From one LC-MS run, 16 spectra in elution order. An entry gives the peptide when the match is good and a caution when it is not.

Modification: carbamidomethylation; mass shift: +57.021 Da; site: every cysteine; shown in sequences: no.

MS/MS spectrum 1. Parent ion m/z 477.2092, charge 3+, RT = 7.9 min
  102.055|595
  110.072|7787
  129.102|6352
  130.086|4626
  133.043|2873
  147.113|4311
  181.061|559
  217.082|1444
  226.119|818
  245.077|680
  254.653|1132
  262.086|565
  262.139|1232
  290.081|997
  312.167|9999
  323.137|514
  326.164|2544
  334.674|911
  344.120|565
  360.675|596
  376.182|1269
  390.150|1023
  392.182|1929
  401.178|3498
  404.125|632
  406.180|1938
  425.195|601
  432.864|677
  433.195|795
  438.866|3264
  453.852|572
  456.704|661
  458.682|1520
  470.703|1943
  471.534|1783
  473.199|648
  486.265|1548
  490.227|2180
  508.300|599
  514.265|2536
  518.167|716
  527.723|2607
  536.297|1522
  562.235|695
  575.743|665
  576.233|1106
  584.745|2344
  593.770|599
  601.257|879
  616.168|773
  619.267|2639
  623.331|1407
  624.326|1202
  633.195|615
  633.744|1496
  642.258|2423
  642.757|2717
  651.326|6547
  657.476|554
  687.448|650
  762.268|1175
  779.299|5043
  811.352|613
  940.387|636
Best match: DERLHCENNDK - almost certain, 99%
Modified residues: only the fixed ones
Error: +0.4 ppm
Measured neutral mass: 1428.606 Da
Ions assigned: 102.055 (E immonium), 110.072 (H immonium), 129.102 (y1-H2O), 130.086 (y1-NH3), 133.043 (C(cam) immonium), 147.113 (y1), 217.082 (a2), 245.077 (b2), 262.086 (internal CE-CO), 262.139 (y2), 290.081 (internal CE), 326.164 (b5++), 344.120 (internal NND), 376.182 (y3), 390.150 (y6++), 401.178 (b3), 404.125 (internal CEN), 406.180 (b6++), 438.866 (y10+++), 458.682 (y7++), 470.703 (b7++), 471.534 (prec-NH3+++), 473.199 (y4-NH3), 486.265 (a4), 490.227 (y4), 514.265 (b4), 518.167 (internal CENN), 527.723 (b8++), 536.297 (internal ERLH), 575.743 (b9-H2O++), 576.233 (b9-NH3++), 584.745 (b9++), 601.257 (y5-H2O), 619.267 (y5), 623.331 (a5), 633.744 (b10-NH3++), 642.258 (b10++), 642.757 (b10++ M+1), 651.326 (b5), 762.268 (y6-NH3), 779.299 (y6), 811.352 (b6), 940.387 (b7)

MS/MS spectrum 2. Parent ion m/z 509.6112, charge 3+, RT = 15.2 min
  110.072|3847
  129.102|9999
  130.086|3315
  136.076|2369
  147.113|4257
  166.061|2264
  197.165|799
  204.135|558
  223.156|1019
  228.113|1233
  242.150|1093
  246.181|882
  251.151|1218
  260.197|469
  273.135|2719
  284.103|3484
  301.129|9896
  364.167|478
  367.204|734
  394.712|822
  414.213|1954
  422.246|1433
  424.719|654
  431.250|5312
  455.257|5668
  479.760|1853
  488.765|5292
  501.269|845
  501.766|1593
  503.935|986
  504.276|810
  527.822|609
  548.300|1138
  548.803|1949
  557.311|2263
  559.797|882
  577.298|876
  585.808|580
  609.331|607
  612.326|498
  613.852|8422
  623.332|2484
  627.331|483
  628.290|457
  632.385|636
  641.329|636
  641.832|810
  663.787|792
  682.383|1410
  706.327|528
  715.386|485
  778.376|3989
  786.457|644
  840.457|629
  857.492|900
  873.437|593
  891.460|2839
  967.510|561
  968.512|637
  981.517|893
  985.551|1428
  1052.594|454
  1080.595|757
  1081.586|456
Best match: YHIQQAQRQQVK - almost certain, 99%
Modified residues: none
Error: +0.3 ppm
Measured neutral mass: 1525.812 Da
Ions assigned: 110.072 (H immonium), 129.102 (y1-H2O), 130.086 (y1-NH3), 136.076 (Y immonium), 147.113 (y1), 223.156 (internal HI-CO), 242.150 (internal IQ), 246.181 (y2), 251.151 (internal HI), 273.135 (a2), 301.129 (b2), 414.213 (b3), 455.257 (y11+++), 503.935 (prec-NH3+++), 548.803 (y9-NH3++), 557.311 (y9++), 577.298 (b9++), 613.852 (y10++), 641.329 (b10++), 641.832 (b10++ M+1), 682.383 (y11++), 786.457 (y6), 857.492 (y7), 985.551 (y8)

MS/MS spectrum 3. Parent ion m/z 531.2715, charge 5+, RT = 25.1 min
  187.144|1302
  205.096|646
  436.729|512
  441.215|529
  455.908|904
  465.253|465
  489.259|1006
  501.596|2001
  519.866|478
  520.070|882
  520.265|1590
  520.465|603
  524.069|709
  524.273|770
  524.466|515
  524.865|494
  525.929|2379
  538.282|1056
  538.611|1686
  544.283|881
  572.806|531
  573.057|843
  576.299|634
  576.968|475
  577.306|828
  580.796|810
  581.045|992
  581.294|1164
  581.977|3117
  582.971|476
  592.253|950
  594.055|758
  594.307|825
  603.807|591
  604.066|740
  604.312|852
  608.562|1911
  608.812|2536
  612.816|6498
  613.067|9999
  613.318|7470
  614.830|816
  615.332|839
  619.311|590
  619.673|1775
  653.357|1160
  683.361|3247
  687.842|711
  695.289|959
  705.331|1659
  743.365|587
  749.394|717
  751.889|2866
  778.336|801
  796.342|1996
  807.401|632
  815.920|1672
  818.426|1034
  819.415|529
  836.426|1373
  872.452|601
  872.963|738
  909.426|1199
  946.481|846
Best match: GFCRSSTLLQHHRVHSGERPYK - highly likely, 90%
Modified residues: only the fixed ones
Error: -1.5 ppm
Measured neutral mass: 2651.321 Da
Ions assigned: 205.096 (b2), 455.908 (y11+++), 501.596 (y12+++), 519.866 (y21^5), 520.070 (y21^5 M+1), 544.283 (y13+++), 581.977 (y14+++), 614.830 (y10++), 615.332 (y10++ M+1), 619.673 (y15+++), 653.357 (y16+++), 683.361 (y11++), 695.289 (b6), 749.394 (y6), 751.889 (y12++), 778.336 (b7-H2O), 796.342 (b7), 807.401 (y13-NH3++), 815.920 (y13++), 836.426 (y7), 872.452 (y14++), 909.426 (b8)

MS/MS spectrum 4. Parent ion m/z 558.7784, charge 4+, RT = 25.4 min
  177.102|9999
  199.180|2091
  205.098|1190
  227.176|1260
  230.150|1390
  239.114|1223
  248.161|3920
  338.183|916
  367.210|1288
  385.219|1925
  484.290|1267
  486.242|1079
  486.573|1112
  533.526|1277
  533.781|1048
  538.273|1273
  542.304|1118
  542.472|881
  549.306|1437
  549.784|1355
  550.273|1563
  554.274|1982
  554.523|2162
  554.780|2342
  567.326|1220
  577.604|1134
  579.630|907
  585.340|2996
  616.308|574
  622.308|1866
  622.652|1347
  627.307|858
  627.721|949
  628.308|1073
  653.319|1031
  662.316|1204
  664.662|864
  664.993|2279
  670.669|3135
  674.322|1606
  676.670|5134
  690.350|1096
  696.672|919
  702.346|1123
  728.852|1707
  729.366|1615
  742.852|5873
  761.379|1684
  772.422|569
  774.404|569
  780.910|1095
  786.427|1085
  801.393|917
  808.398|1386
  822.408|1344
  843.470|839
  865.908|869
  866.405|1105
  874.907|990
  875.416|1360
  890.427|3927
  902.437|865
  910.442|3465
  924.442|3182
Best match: GFYQRCHLREHYTVHTK - almost certain, 99%
Modified residues: only the fixed ones
Error: +1.7 ppm
Measured neutral mass: 2231.084 Da
Ions assigned: 177.102 (a2), 205.098 (b2), 230.150 (y2-H2O), 239.114 (internal HT), 248.161 (y2), 338.183 (internal TVH), 367.210 (y3-H2O), 385.219 (y3), 484.290 (y4), 554.274 (prec-H2O++++), 554.523 (prec-NH3++++), 567.326 (y5-H2O), 579.630 (y13+++), 585.340 (y5), 662.316 (b15+++), 674.322 (b10++), 676.670 (y15+++), 742.852 (b11++), 865.908 (b13-H2O++), 866.405 (b13-H2O++ M+1), 874.907 (b13++), 875.416 (b13++ M+1), 924.442 (b14++)

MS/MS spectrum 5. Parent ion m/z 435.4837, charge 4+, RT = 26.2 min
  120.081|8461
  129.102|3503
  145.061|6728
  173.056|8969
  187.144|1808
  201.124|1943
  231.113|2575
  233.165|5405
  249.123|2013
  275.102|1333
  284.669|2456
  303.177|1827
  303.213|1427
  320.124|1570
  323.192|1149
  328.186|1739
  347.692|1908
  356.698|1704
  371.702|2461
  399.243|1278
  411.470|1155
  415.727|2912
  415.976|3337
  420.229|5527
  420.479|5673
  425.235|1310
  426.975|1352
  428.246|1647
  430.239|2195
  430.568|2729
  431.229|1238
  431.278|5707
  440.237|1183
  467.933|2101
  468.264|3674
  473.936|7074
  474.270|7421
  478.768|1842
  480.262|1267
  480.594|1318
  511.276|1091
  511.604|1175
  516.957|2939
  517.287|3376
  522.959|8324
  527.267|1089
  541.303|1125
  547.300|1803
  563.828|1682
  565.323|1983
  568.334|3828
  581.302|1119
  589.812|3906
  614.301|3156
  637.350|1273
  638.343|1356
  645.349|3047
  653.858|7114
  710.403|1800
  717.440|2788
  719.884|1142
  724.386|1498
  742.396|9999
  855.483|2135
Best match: (carb)-EFIGRHTLSSHQRK - almost certain, 99%
Modified residues: carbamylation on the N-terminus
Error: +1.9 ppm
Measured neutral mass: 1737.906 Da
Ions assigned: 120.081 (F immonium), 129.102 (y1-H2O), 145.061 (a1), 173.056 (b1), 201.124 (internal LS), 284.669 (y4++), 303.213 (y2), 320.124 (b2), 328.186 (y5++), 371.702 (y6++), 428.246 (y7++), 431.229 (prec-NH3++++), 431.278 (y3), 473.936 (y12+++), 474.270 (y12+++ M+1), 478.768 (y8++), 522.959 (y13+++), 547.300 (y9++), 568.334 (y4), 637.350 (y5-H2O), 638.343 (y5-NH3), 645.349 (y11-NH3++), 653.858 (y11++), 710.403 (y12++), 724.386 (y6-H2O), 742.396 (y6), 855.483 (y7)

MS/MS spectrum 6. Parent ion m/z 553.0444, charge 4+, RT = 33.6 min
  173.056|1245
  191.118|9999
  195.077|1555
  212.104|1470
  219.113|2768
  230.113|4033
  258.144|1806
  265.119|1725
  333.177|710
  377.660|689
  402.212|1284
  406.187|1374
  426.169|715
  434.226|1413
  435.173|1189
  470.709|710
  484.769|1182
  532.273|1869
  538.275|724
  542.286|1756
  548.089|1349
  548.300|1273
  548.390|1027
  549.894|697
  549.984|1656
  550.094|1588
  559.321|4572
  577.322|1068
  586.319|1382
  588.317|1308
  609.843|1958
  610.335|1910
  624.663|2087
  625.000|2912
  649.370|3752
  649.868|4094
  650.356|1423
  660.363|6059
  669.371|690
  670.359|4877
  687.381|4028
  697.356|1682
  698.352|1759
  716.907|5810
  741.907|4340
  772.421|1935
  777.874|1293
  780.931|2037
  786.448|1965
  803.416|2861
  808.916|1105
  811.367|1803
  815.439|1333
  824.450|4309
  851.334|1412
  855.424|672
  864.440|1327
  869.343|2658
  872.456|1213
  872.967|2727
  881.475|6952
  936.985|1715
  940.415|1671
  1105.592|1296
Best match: AFTQNSQLTLHQRLHTGEK - almost certain, 99%
Modified residues: none
Error: +3.9 ppm
Measured neutral mass: 2208.148 Da
Ions assigned: 191.118 (a2), 219.113 (b2), 258.144 (y2-H2O), 333.177 (y3), 434.226 (y4), 484.769 (y8++), 609.843 (y10++), 660.363 (y11++), 716.907 (y12++), 772.421 (y13-NH3++), 780.931 (y13++), 815.439 (y14-H2O++), 824.450 (y14++), 872.967 (y15-NH3++), 881.475 (y15++), 936.985 (y16-NH3++), 1105.592 (y9)

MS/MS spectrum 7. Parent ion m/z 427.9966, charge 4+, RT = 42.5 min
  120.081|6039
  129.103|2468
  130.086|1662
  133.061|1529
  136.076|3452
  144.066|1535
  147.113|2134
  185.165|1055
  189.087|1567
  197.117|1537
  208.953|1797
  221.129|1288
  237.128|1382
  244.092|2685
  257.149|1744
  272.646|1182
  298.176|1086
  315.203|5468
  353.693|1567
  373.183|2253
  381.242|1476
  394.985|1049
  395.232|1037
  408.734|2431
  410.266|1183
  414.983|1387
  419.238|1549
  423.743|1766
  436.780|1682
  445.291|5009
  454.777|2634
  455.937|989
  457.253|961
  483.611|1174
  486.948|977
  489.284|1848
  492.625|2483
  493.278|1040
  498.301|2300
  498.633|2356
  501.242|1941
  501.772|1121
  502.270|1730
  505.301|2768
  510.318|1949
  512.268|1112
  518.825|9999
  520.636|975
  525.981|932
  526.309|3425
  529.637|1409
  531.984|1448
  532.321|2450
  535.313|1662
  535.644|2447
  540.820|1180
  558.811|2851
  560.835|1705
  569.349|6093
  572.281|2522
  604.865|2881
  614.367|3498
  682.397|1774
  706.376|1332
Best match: DTRQATFLFRRGLK - almost certain, 99%
Modified residues: none
Error: +2.3 ppm
Measured neutral mass: 1707.957 Da
Ions assigned: 120.081 (F immonium), 129.103 (y1-H2O), 130.086 (y1-NH3), 147.113 (y1), 189.087 (a2), 373.183 (b3), 423.743 (prec-NH3++++), 436.780 (y7-NH3++), 445.291 (y7++), 457.253 (internal TRQA), 498.301 (y12+++), 498.633 (y12+++ M+1), 501.242 (b4), 518.825 (y8++), 531.984 (y13+++), 532.321 (y13+++ M+1), 560.835 (y9-NH3++), 569.349 (y9++), 572.281 (b5), 604.865 (y10++)

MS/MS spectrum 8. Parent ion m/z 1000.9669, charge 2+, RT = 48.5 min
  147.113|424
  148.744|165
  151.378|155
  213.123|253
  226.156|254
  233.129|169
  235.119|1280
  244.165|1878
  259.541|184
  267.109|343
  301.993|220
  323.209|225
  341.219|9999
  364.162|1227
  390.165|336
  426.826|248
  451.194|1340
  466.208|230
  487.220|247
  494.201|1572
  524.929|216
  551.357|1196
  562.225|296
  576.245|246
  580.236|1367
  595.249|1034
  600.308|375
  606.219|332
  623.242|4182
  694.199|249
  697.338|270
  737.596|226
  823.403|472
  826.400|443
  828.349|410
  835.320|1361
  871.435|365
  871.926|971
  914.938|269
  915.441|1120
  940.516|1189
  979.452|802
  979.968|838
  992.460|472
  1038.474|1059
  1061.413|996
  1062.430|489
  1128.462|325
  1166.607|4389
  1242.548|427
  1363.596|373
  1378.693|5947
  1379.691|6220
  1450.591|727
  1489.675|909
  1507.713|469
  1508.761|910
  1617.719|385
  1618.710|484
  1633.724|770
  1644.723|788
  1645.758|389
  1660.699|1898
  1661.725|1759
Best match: (carb)-ESPHEPDPEPYEPIPPK - almost certain, 99%
Modified residues: carbamylation on the N-terminus
Error: +1.5 ppm
Measured neutral mass: 1999.919 Da
Ions assigned: 147.113 (y1), 226.156 (y2-H2O), 235.119 (internal PH), 244.165 (y2), 267.109 (internal HE), 323.209 (y3-H2O), 341.219 (y3), 364.162 (internal PHE), 390.165 (internal EPY), 451.194 (internal SPHE), 487.220 (internal PEPY), 494.201 (b4), 551.357 (y5), 576.245 (internal PHEPD), 595.249 (a5), 623.242 (b5), 835.320 (b7), 871.435 (y15++), 914.938 (y16++), 940.516 (y8), 992.460 (prec-NH3++), 1061.413 (b9), 1166.607 (y10), 1378.693 (y12), 1379.691 (y12 M+1), 1450.591 (b12), 1507.713 (y13), 1660.699 (b14)

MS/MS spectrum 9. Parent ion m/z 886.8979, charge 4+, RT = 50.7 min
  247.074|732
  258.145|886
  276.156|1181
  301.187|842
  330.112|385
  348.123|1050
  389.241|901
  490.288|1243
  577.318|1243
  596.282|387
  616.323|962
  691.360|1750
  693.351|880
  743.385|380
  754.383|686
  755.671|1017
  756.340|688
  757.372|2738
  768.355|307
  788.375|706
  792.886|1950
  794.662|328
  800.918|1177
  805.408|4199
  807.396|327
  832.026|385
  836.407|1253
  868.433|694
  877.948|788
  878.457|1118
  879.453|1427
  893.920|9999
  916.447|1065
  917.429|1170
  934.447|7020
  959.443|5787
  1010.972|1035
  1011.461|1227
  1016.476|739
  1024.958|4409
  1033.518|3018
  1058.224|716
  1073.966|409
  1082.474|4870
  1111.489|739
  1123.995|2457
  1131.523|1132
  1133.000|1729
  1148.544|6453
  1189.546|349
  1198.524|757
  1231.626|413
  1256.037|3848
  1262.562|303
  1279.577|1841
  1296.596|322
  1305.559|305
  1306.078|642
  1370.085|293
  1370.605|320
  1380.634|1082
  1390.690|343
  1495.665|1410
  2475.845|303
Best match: GVPRSQEARTESSQASDMMDTMDVENNSTLEK picked at isotope +1 - highly likely, 90%
Modified residues: none
Measured neutral mass: 3543.562 Da (M+1 peak)
Ions assigned: 247.074 (internal DM), 258.145 (y2-H2O), 276.156 (y2), 330.112 (internal MDT-H2O), 348.123 (internal MDT), 389.241 (y3), 490.288 (y4), 577.318 (y5), 596.282 (b17+++), 691.360 (y6), 693.351 (b13++), 754.383 (b7), 755.671 (b21+++), 757.372 (b14++), 788.375 (y7-NH3), 792.886 (b15++), 805.408 (y7), 836.407 (b16++), 893.920 (b17++), 916.447 (y8-H2O), 917.429 (y8-NH3), 934.447 (y8), 959.443 (b18++), 1024.958 (b19++), 1033.518 (y9), 1073.966 (b20-NH3++), 1082.474 (b20++), 1123.995 (b21-H2O++), 1131.523 (y10-NH3), 1133.000 (b21++), 1148.544 (y10), 1198.524 (b22++), 1256.037 (b23++), 1262.562 (y11-NH3), 1279.577 (y11), 1305.559 (b24++), 1370.085 (b25++), 1380.634 (y12), 1495.665 (y13)

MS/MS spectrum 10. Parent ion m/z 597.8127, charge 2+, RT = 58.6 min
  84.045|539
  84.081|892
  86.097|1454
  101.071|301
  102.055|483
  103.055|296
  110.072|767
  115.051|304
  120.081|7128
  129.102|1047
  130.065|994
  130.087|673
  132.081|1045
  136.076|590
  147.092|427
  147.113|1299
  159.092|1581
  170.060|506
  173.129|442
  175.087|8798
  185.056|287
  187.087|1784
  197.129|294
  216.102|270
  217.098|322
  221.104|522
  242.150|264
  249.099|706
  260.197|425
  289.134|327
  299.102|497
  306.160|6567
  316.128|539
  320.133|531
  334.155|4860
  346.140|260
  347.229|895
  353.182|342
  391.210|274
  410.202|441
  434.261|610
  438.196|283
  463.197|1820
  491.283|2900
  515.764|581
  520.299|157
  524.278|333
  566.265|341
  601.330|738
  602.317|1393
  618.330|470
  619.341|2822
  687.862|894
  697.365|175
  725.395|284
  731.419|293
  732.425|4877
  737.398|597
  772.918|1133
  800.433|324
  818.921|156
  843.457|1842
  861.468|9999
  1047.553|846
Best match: FWEIQGSSLK - almost certain, 99%
Modified residues: none
Error: +2.3 ppm
Measured neutral mass: 1193.611 Da
Ions assigned: 84.045 (E-H2O immonium), 84.081 (K-NH3 immonium), 86.097 (L/I immonium), 101.071 (Q immonium), 102.055 (E immonium), 120.081 (F immonium), 129.102 (y1-H2O), 130.087 (y1-NH3), 147.113 (y1), 159.092 (W immonium), 242.150 (internal IQ), 260.197 (y2), 306.160 (a2), 316.128 (internal WE), 334.155 (b2), 347.229 (y3), 434.261 (y4), 463.197 (b3), 491.283 (y5), 515.764 (y9-NH3++), 524.278 (y9++), 601.330 (y6-H2O), 602.317 (y6-NH3), 619.341 (y6), 732.425 (y7), 843.457 (y8-H2O), 861.468 (y8), 1047.553 (y9)

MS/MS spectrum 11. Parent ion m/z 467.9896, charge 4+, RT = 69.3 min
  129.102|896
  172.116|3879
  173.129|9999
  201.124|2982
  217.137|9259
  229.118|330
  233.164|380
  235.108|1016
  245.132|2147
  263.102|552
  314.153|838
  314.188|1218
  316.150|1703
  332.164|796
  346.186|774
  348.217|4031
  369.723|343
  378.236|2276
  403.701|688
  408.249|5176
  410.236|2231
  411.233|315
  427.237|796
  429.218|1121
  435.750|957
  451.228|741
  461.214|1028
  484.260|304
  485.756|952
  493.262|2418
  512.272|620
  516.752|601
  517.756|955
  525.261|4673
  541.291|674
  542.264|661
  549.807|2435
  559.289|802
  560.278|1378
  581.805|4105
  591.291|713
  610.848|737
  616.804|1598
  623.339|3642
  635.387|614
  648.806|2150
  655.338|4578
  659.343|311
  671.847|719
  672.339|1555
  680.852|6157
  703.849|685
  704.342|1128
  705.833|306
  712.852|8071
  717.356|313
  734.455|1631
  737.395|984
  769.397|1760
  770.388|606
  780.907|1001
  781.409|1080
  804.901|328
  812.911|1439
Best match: MLSLDFLDDVRRM(ox)NK - almost certain, 99%
Modified residues: oxidation on M13
Error: +0.5 ppm
Measured neutral mass: 1867.929 Da
Ions assigned: 129.102 (y1-H2O), 217.137 (a2), 245.132 (b2), 314.153 (b3-H2O), 316.150 (internal SLD), 332.164 (b3), 378.236 (y6-CH4SO++), 410.236 (y6++), 427.237 (b4-H2O), 493.262 (y8-CH4SO++), 516.752 (y8-NH3++), 525.261 (y8++), 542.264 (b5-H2O), 549.807 (y9-CH4SO++), 560.278 (b5), 581.805 (y9++), 623.339 (y10-CH4SO++), 655.338 (y10++), 680.852 (y11-CH4SO++), 703.849 (y11-H2O++), 704.342 (y11-NH3++), 712.852 (y11++), 737.395 (y12-CH4SO++), 769.397 (y12++), 780.907 (y13-CH4SO++), 781.409 (y13-CH4SO++ M+1), 804.901 (b13++), 812.911 (y13++)

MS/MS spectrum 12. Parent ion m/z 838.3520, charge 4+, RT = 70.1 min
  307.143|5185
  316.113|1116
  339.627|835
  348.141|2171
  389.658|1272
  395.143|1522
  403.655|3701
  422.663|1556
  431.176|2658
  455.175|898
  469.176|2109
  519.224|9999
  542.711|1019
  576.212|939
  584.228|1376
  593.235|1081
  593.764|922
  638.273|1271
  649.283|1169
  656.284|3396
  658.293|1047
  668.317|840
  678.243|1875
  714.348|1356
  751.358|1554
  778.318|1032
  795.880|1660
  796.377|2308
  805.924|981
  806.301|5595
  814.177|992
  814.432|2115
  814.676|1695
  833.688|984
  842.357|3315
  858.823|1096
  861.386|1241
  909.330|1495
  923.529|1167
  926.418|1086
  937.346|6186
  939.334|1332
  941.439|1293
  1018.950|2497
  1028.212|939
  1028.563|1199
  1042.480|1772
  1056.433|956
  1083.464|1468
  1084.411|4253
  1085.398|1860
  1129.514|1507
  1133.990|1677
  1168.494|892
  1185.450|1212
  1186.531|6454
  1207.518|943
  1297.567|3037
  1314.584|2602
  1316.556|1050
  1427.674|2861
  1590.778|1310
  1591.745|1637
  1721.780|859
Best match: CSRCNQMFTEGEEMYLQGSTVWHPDCK - almost certain, 99%
Modified residues: only the fixed ones
Error: +2.1 ppm
Measured neutral mass: 3349.379 Da
Ions assigned: 307.143 (y2), 316.113 (internal EGE), 339.627 (b5++), 395.143 (b6-NH3++), 403.655 (b6++), 469.176 (b7++), 519.224 (y4), 542.711 (b8++), 584.228 (b9-H2O++), 593.235 (b9++), 593.764 (y10++), 638.273 (y5-H2O), 649.283 (y11-NH3++), 656.284 (y5), 678.243 (b5), 714.348 (y12++), 795.880 (y13++), 796.377 (y13++ M+1), 806.301 (b6), 842.357 (y6), 861.386 (y14++), 937.346 (b7), 941.439 (y7), 1018.950 (y17++), 1042.480 (y8), 1083.464 (y18++), 1084.411 (b8), 1129.514 (y9), 1133.990 (y19++), 1185.450 (b9), 1186.531 (y10), 1207.518 (y20++), 1297.567 (y11-NH3), 1314.584 (y11), 1427.674 (y12), 1721.780 (y14)

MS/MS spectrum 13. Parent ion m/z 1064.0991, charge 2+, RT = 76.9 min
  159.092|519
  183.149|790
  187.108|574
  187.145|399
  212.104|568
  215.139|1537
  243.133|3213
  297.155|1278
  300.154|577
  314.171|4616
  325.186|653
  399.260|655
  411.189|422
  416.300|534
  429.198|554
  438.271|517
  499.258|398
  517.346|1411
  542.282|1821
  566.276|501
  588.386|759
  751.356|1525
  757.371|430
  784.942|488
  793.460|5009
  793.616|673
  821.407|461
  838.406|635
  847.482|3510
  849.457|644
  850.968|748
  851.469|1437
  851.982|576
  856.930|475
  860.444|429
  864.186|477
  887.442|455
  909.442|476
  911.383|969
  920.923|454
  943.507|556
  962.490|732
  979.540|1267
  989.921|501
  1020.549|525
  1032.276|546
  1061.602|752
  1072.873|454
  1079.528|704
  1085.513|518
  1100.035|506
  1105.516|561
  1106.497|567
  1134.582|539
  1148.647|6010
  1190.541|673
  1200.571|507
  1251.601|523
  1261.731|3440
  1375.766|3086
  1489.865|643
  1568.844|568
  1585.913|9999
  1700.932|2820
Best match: LEAIDPLNLSTICVATIRK - almost certain, 99%
Modified residues: only the fixed ones
Error: +3.2 ppm
Measured neutral mass: 2126.184 Da
Ions assigned: 215.139 (a2), 243.133 (b2), 300.154 (internal AID), 314.171 (b3), 325.186 (internal PLN), 416.300 (y3), 429.198 (internal EAID), 438.271 (internal PLNL), 517.346 (y4), 542.282 (b5), 588.386 (y5), 784.942 (y14-NH3++), 793.460 (y14++), 847.482 (y7), 850.968 (y15++), 851.469 (y15++ M+1), 979.540 (b9), 1061.602 (y9), 1148.647 (y10), 1261.731 (y11), 1375.766 (y12), 1585.913 (y14), 1700.932 (y15)

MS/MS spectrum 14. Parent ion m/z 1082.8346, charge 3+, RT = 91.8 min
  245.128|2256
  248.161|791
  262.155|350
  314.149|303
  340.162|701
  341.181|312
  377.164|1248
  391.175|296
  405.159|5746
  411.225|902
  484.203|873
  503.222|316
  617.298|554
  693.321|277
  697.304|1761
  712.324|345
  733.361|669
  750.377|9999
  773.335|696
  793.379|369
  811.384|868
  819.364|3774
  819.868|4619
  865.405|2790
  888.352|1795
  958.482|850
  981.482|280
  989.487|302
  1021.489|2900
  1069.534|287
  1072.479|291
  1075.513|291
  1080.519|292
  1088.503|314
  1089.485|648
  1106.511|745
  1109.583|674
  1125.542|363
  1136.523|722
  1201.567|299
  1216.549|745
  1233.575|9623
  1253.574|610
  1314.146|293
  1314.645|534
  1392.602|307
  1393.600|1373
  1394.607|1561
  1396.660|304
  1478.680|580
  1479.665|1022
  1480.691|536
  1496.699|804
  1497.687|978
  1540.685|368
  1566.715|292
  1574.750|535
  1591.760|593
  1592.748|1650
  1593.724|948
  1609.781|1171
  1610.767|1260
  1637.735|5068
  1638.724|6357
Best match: GLQDTGGTVNYFWGIPFCPDGVDPNQYTK - highly likely, 90%
Modified residues: only the fixed ones
Error: +1.7 ppm
Measured neutral mass: 3245.482 Da
Ions assigned: 245.128 (internal PF), 248.161 (y2), 340.162 (internal PNQ), 391.175 (internal FWG), 405.159 (internal PFC), 411.225 (y3), 484.203 (internal PDGVD), 503.222 (internal PNQY), 617.298 (y11++), 697.304 (y12++), 712.324 (b8-H2O), 733.361 (y6-NH3), 750.377 (y6), 811.384 (b9-H2O), 819.364 (y14++), 819.868 (y14++ M+1), 865.405 (y7), 1021.489 (y9), 1088.503 (b11-H2O), 1089.485 (b11-NH3), 1106.511 (b11), 1136.523 (y10), 1216.549 (y11-NH3), 1233.575 (y11), 1253.574 (b12), 1393.600 (y12), 1394.607 (y12 M+1), 1478.680 (b14-H2O), 1479.665 (b14-NH3), 1496.699 (b14), 1540.685 (y13), 1591.760 (b15-H2O), 1592.748 (b15-NH3), 1609.781 (b15), 1637.735 (y14)

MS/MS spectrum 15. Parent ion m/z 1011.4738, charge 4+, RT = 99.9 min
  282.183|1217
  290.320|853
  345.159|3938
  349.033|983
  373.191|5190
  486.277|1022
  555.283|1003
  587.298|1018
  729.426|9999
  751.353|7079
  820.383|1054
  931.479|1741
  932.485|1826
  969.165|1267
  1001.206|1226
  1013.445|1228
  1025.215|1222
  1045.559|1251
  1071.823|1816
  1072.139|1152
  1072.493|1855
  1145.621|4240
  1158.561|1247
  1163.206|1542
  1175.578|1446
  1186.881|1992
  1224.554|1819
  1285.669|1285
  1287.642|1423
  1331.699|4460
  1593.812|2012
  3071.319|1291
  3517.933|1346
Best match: IVCLAWSPDNEHFASGGMDMMVYVWTLSDPETRVK picked at isotope +1 - about even, 60%
Measured neutral mass: 4041.866 Da (M+1 peak)
Ions assigned: 345.159 (internal CLA), 373.191 (b3), 486.277 (b4), 729.426 (y6), 931.479 (y8), 932.485 (y8 M+1), 1145.621 (y10), 1331.699 (y11), 1593.812 (y13)

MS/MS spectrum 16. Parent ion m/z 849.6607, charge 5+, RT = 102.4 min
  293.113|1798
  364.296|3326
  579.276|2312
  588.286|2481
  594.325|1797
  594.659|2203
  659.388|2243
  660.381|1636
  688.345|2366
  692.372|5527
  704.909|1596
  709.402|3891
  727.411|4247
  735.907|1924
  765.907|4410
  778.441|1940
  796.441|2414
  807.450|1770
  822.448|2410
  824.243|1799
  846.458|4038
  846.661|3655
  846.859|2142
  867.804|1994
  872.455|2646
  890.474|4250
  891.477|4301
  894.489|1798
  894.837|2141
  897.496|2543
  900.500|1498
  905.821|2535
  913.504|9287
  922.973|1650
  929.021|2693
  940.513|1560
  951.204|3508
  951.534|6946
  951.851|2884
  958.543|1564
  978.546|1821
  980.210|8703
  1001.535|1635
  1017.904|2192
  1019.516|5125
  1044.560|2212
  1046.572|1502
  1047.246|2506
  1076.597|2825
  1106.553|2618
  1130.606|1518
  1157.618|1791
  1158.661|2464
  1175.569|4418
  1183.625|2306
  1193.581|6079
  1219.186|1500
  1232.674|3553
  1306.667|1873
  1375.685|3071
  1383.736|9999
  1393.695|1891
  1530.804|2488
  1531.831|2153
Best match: EQLRSIYESSLSIGNFASRLLVHLFPELFTHENLRK - almost certain, 99%
Modified residues: none
Error: +3.0 ppm
Measured neutral mass: 4243.267 Da
Ions assigned: 293.113 (internal YE), 588.286 (b10-H2O++), 594.325 (y14+++), 594.659 (y14+++ M+1), 659.388 (y5), 688.345 (b12-H2O++), 692.372 (y11++), 709.402 (b6-H2O), 727.411 (b6), 765.907 (y12++), 778.441 (y6-H2O), 796.441 (y6), 807.450 (y20+++), 822.448 (y13++), 867.804 (b23+++), 872.455 (b7-H2O), 890.474 (b7), 891.477 (b7 M+1), 894.489 (y22+++), 897.496 (y7), 913.504 (y23+++), 940.513 (y15++), 951.204 (y24+++), 951.534 (y24+++ M+1), 980.210 (y25+++), 1017.904 (y26+++), 1019.516 (b8), 1044.560 (y8), 1106.553 (b9), 1175.569 (b10-H2O), 1193.581 (b10), 1232.674 (b22++), 1306.667 (b11), 1375.685 (b12-H2O), 1383.736 (y11), 1393.695 (b12), 1530.804 (y12)

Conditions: The material is from Homo sapiens. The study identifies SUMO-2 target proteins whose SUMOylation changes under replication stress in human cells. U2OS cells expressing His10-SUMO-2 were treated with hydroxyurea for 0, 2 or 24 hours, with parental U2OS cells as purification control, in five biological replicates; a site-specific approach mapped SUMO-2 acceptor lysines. The digest was prepared with trypsin. The technique used to fragment the peptides was HCD.